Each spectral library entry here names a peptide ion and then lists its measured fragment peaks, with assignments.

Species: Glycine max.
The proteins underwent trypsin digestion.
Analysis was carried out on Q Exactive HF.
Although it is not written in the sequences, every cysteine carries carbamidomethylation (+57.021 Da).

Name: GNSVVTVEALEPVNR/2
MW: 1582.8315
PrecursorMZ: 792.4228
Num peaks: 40
129.102 11
136.075 8
147.112 7
159.091 8
172.072 18 b2
175.119 18 y1
185.128 7 internal-AL
187.107 7 internal-SV
201.123 10 internal-VT
204.134 7
241.093 57 b3-H2O
259.104 35 b3
268.165 9 internal-SVV-H2O
271.141 7
272.135 9 y2-NH3
286.176 8 internal-SVV
295.140 16
312.165 16
313.149 16
322.152 11
340.161 44 b4-H2O
358.174 16 b4
372.225 32
412.220 7
439.228 7 b5-H2O
441.209 7
468.255 21 y4-NH3
485.282 100 y4
505.238 7
523.253 10
540.280 8 b6-H2O
614.326 29 y5
669.394 17
670.393 17
727.407 24 y6
798.445 54 y7
927.490 78 y8
1026.554 30 y9
1127.605 85 y10
1226.673 54 y11
Match confidence: 99%

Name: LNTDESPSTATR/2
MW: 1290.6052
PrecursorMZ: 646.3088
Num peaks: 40
129.102 5
158.092 5 y1-NH3
171.076 6 internal-ST-H2O
175.119 29 y1
183.113 35
188.102 8 internal-NT-CO
189.086 5 internal-ST
198.087 6 internal-NT-H2O
199.071 11 internal-TD-H2O
200.139 13 a2
211.107 29 b2-NH3
216.097 13 internal-NT
217.082 15 internal-TD
228.134 54 b2
245.076 6 internal-DE
268.128 5
276.166 7 y2
288.202 7
311.172 6 b3-H2O
312.154 5 b3-NH3
314.098 7
316.671 7 y6++
329.181 8 b3
346.123 5 internal-TDE
347.203 8 y3
361.181 8
448.250 6 y4
535.284 8 y5
580.762 7 y11-H2O++
603.308 33
615.312 5 y6-NH3
629.286 29
632.335 100 y6
719.366 77 y7
830.400 12 y8-H2O
848.409 49 y8
963.437 36 y9
1046.454 5
1064.483 56 y10
1178.524 8 y11
Match confidence: 99%

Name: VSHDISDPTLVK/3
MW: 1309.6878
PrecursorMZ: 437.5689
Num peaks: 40
110.071 57 immonium H
120.081 33
129.102 86 y1-H2O
130.086 68 y1-NH3
147.113 100 y1
171.113 17 internal-PT-CO
171.149 24
175.118 17
181.096 28 internal-PT-H2O
199.107 17 internal-PT
199.180 20
201.123 13 internal-IS
204.134 23
215.138 25 internal-TL
225.098 40 internal-SH
235.119 18
246.181 41 y2
253.092 36 internal-HD
262.644 16
279.186 32 y5++
294.182 26 internal-PTL-H2O
306.156 20 b3-H2O
312.192 36 internal-PTL
340.124 44 internal-SHD
359.264 20 y3
411.255 17
425.212 16
439.192 64 b4
453.207 23 internal-SHDI
460.312 34 y4
470.296 20
500.282 31
522.226 14
539.355 20 y5-H2O
552.279 23 b5
557.364 65 y5
613.367 29
655.262 15
698.451 16
726.445 13
Match confidence: 99%